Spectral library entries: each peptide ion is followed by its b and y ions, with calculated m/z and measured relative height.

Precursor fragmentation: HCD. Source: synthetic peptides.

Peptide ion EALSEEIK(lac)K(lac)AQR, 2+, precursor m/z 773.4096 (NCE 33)
175.119:303 = y1
201.087:56 = b2
303.178:636 = y2
314.171:23 = b3
401.203:532 = b4
530.246:262 = b5
659.288:217 = b6
887.531:626 = y6
1016.573:660 = y7
1145.616:1000 = y8

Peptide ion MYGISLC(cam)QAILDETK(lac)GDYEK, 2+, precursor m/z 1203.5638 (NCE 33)
147.113:161 = y1
276.155:115 = y2
295.111:448 = b2
352.133:1000 = b3
439.219:344 = y3
554.246:172 = y4
611.267:554 = y5
811.383:402 = y6
912.431:252 = y7
1041.474:363 = y8
1156.500:383 = y9
1269.584:561 = y10
1382.669:268 = y11
1453.706:223 = y12

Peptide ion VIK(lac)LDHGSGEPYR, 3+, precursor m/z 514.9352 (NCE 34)
175.119:514 = y1
213.160:116 = b2
413.276:59 = b3
418.237:68 = b7^2+
435.235:373 = y3
451.709:228 = y8^2+
509.223:185 = y9^2+
565.765:235 = y10^2+
621.299:132 = y5
665.823:1000 = y11^2+
708.331:199 = y6
722.365:250 = y12^2+
765.353:564 = y7
902.411:260 = y8
1017.438:220 = y9
1130.522:161 = y10

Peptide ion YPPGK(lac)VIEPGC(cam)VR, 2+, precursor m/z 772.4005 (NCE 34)
175.119:1000 = y1
261.123:479 = b2
415.198:217 = b4
1110.583:373 = b10

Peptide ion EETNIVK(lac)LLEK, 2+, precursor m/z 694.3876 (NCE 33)
147.113:325 = y1
259.092:217 = b2
276.155:242 = y2
389.239:197 = y3
502.324:268 = y4
702.440:675 = y5
801.508:1000 = y6
914.592:292 = y7
1028.635:242 = y8
1129.683:225 = y9

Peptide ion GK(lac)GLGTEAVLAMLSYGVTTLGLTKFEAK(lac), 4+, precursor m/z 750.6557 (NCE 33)
110.071:9 = y1^2+
219.134:1000 = y1
258.145:22 = b2
290.171:461 = y2
443.237:16 = b9^2+
485.272:23 = b5
566.282:71 = y4
644.345:14 = y17^3+
810.919:198 = b16^2+
860.453:46 = b17^2+
910.977:59 = b18^2+
1400.745:20 = b14
1620.830:68 = b16
1719.899:38 = b17
1820.946:34 = b18

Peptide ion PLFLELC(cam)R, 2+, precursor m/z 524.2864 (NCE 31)
175.119:165 = y1
211.144:606 = b2
335.150:38 = y2
358.213:141 = b3
419.218:32 = y6^2+
448.234:120 = y3
471.297:10 = b4
577.276:228 = y4
600.339:7 = b5
690.360:423 = y5
713.423:2 = b6
837.429:1000 = y6
950.513:333 = y7

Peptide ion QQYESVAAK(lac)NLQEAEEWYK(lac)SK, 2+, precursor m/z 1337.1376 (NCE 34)
147.113:312 = y1
234.145:483 = y2
257.124:451 = b2
420.188:182 = b3
434.261:1000 = y3
597.324:683 = y4
783.404:529 = y5
912.446:425 = y6
1112.526:394 = y8
1220.569:192 = b19^2+
1241.568:356 = y9

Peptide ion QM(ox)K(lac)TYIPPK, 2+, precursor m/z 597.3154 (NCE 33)
147.113:113 = y1
244.166:295 = y2
276.101:33 = b2
341.218:1000 = y3
454.302:29 = y4
459.768:5 = y7^2+
617.366:14 = y5
718.413:57 = y6
918.529:54 = y7

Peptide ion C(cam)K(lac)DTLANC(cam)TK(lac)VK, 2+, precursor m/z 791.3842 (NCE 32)
147.113:1000 = y1
246.181:107 = y2
446.297:92 = y3
547.345:76 = y4
707.376:174 = y5
718.331:94 = b11^2+
821.419:159 = y6

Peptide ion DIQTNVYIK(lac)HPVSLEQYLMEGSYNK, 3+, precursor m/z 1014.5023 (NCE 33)
147.113:320 = y1
229.118:889 = b2
261.156:604 = y2
357.177:553 = b3
424.219:342 = y3
458.225:182 = b4
511.251:285 = y4
568.273:828 = y5
671.336:375 = b6
697.315:656 = y6
828.356:915 = y7
879.424:124 = y15^2+
941.440:591 = y8
947.954:284 = y16^2+
1048.012:164 = y17^2+
1104.503:413 = y9
1186.086:393 = y19^2+
1232.562:220 = y10
1292.641:172 = y21^2+
1343.165:135 = y22^2+
1361.604:332 = y11
1474.688:155 = y12
1561.720:434 = y13
1757.841:1000 = y15
1894.900:202 = y16

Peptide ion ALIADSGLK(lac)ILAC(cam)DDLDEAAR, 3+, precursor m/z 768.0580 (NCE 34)
175.119:1000 = y1
185.128:526 = b2
246.156:393 = y2
298.213:225 = b3
317.193:191 = y3
446.236:235 = y4
561.263:293 = y5
674.347:270 = y6
741.414:173 = b8
789.374:475 = y7
904.401:469 = y8
941.530:278 = b9